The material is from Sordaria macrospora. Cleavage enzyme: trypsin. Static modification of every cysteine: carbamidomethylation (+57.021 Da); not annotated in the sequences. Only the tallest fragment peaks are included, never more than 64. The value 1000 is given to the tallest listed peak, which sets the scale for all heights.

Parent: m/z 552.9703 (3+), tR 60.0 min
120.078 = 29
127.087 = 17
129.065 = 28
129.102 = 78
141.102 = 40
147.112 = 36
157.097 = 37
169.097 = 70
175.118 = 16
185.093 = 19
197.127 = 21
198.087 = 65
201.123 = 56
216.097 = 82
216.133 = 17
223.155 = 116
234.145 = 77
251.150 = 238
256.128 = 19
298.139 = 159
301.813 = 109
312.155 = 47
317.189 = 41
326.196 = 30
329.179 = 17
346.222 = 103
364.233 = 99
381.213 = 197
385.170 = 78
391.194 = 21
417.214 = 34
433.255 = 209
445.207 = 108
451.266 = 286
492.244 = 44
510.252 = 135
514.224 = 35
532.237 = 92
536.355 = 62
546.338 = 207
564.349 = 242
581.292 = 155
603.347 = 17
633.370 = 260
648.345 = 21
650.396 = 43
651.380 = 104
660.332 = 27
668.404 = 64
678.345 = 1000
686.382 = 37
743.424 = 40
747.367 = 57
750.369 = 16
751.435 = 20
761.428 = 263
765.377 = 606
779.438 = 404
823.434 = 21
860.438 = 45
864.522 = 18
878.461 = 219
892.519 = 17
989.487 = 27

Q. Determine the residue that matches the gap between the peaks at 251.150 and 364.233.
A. The gap equals 113.083 and corresponds to leucine or isoleucine (L/I), which has a residue mass of 113.084.

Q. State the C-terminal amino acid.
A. K, that is, lysine.

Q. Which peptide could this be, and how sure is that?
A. HLLSISQLSPAEFSK
Match confidence: secure, 99%

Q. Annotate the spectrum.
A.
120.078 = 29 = imm F
127.087 = 17 = unassigned
129.065 = 28 = unassigned
129.102 = 78 = y1-18
141.102 = 40 = PA-28 internal
147.112 = 36 = y1
157.097 = 37 = SP-28 internal
169.097 = 70 = PA internal
175.118 = 16 = unassigned
185.093 = 19 = SP internal
197.127 = 21 = unassigned
198.087 = 65 = SQ-18 internal
201.123 = 56 = LS internal
216.097 = 82 = SQ internal
216.133 = 17 = y2-18
223.155 = 116 = a2
234.145 = 77 = y2
251.150 = 238 = b2
256.128 = 19 = SPA internal
298.139 = 159 = PAE internal
301.813 = 109 = unassigned
312.155 = 47 = unassigned
317.189 = 41 = b6-18^2+
326.196 = 30 = b6^2+
329.179 = 17 = ISQ internal
346.222 = 103 = b3-18
364.233 = 99 = b3
381.213 = 197 = y3
385.170 = 78 = SPAE internal
391.194 = 21 = unassigned
417.214 = 34 = unassigned
433.255 = 209 = b4-18
445.207 = 108 = PAEF internal
451.266 = 286 = b4
492.244 = 44 = y4-18
510.252 = 135 = y4
514.224 = 35 = unassigned
532.237 = 92 = PAEFS internal
536.355 = 62 = a5
546.338 = 207 = b5-18
564.349 = 242 = b5
581.292 = 155 = y5
603.347 = 17 = unassigned
633.370 = 260 = b6-18
648.345 = 21 = unassigned
650.396 = 43 = unassigned
651.380 = 104 = b6
660.332 = 27 = y6-18
668.404 = 64 = unassigned
678.345 = 1000 = y6
686.382 = 37 = unassigned
743.424 = 40 = unassigned
747.367 = 57 = y7-18
750.369 = 16 = unassigned
751.435 = 20 = unassigned
761.428 = 263 = b7-18
765.377 = 606 = y7
779.438 = 404 = b7
823.434 = 21 = unassigned
860.438 = 45 = unassigned
864.522 = 18 = unassigned
878.461 = 219 = y8
892.519 = 17 = b8
989.487 = 27 = y9-17

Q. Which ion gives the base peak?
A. The identity of the m/z 678.345 peak is y6: the last 6 residues (PAEFSK), charge 1+.

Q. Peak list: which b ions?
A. b2, b3, b4, b5, b6, b7 and b8.

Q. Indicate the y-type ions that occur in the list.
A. y1, y2, y3, y4, y5, y6, y7 and y8.

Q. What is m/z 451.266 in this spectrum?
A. The ion b4 accounts for m/z 451.266: the first 4 residues (HLLS), charge 1+.